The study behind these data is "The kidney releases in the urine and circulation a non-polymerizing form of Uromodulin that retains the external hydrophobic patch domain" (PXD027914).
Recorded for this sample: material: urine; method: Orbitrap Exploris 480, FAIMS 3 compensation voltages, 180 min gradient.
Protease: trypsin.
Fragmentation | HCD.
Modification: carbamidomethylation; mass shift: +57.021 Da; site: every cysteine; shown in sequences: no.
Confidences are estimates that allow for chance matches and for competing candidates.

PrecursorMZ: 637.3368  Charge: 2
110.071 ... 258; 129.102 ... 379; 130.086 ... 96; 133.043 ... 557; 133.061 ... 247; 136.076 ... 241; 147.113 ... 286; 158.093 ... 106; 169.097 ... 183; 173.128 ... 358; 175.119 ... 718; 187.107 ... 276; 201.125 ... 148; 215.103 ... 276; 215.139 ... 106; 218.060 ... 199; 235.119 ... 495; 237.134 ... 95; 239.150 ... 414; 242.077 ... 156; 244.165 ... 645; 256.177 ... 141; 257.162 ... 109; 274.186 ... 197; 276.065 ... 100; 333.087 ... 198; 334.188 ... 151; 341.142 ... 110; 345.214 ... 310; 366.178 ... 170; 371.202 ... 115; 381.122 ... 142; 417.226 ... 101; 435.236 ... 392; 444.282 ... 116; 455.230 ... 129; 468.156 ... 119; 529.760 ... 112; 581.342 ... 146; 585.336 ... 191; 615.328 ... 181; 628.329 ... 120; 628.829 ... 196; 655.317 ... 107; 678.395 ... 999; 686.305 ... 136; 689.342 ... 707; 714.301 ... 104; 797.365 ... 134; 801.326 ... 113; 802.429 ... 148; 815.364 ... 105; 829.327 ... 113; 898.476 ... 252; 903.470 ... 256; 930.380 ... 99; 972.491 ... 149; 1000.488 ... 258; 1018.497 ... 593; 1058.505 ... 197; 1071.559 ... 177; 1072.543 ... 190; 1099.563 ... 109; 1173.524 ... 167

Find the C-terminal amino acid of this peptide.
The residue is arginine (R).

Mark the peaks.
  175.119 y1
  274.186 y2
  689.342 y6
  802.429 y7
  903.470 y8
  1018.497 y9
  256.177 b2
  371.202 b3
  585.336 b5
  1000.488 b9
  1099.563 b10
  158.093 y1-NH3
  257.162 y2-NH3
  239.150 b2-NH3
  455.230 b4-NH3
  972.491 a9
  1071.559 a10
  628.329 prec-H2O(2+)
  628.829 prec-NH3(2+)
  133.043 immonium C(cam)

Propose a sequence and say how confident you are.
VRDTLPSCAVR
Confidence in the match: secure

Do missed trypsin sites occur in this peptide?
Yes, 1: after R2.

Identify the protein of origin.
N-acetylmuramoyl-L-alanine amidase (PGLYRP2, Q96PD5), residues 499 to 509.